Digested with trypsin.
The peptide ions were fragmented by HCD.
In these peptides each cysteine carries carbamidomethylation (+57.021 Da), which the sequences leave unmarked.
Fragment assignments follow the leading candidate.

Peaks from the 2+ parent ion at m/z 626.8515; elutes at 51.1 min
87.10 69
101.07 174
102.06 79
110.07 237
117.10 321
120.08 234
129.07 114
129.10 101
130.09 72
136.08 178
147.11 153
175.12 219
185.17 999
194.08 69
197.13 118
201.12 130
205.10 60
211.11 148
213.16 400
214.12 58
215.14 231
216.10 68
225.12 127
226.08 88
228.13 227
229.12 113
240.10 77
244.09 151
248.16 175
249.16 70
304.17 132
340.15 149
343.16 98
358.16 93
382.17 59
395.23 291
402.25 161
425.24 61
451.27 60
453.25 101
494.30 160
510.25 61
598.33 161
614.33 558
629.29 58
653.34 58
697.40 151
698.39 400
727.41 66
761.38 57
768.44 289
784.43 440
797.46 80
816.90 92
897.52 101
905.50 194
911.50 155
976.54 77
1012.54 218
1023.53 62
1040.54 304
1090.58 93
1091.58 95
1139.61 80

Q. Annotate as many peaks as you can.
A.
a2 185.17
y6 698.39
b2 213.16
y9 1040.54
y3 395.23
immonium F 120.08
y2 248.16
y4 494.30
y8 911.50
y1 147.11
VGF internal 304.17
y1-H2O 129.10
VEN internal 343.16
y7 797.46
y10 1139.61
immonium E 102.06
y1-NH3 130.09

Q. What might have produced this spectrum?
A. IVENVGFVFTK
Confidence in the match: 0.99
Other contenders: none

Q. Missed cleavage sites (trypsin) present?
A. No.

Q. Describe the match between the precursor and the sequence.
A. The theoretical m/z is 626.8504, which gives an error of +1.7 ppm.